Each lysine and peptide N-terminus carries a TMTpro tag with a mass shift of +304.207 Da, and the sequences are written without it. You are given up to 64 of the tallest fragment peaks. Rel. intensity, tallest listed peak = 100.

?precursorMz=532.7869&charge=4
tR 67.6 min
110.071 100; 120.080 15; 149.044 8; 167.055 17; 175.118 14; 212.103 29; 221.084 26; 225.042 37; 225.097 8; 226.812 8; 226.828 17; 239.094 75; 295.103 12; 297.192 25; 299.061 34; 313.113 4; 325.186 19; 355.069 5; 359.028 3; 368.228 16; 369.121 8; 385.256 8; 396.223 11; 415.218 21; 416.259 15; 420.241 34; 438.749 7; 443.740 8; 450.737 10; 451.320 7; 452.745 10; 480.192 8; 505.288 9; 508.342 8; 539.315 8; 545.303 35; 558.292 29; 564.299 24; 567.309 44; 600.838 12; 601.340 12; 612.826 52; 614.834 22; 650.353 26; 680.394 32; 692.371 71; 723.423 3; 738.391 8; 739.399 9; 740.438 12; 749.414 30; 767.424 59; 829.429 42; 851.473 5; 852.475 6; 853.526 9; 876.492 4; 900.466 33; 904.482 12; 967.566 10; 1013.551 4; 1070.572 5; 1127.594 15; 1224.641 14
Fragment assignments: y1 (175.118), y3 (416.259), y4 (545.303), y5 (692.371), y6 (829.429), y6++ (415.218), y7 (900.466), y7++ (450.737), y8 (1013.551), y9 (1070.572), y10 (1127.594), y10++ (564.299), y11 (1224.641), y11++ (612.826), b1 (420.241), b2 (567.309), b3 (680.394), b4 (767.424), b5 (904.482), b5++ (452.745), b8++ (558.292), b9++ (614.834), b10++ (650.353), b4-H2O (749.414), b5-H2O++ (443.740), a2 (539.315), a5 (876.492), internal PGG (212.103), internal SH (225.097), internal PGGI (325.186), internal PGGIA (396.223), immonium H (110.071), immonium F (120.080)
Possible identities:
  DFLSHPGGIAHFEQLR: near certain, 99%
Molecular formula: C91[13C]7H147N25[15N]2O26
Theoretical neutral mass: 2127.1186 Da
Cleavages seen: 14 of 15
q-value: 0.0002
Precursor neutral mass: 2127.118 Da
Order not fixed by the main ion series: Q14-L15

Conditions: For digestion, trypsin was used. What were the spectra measured on? Orbitrap Fusion Lumos.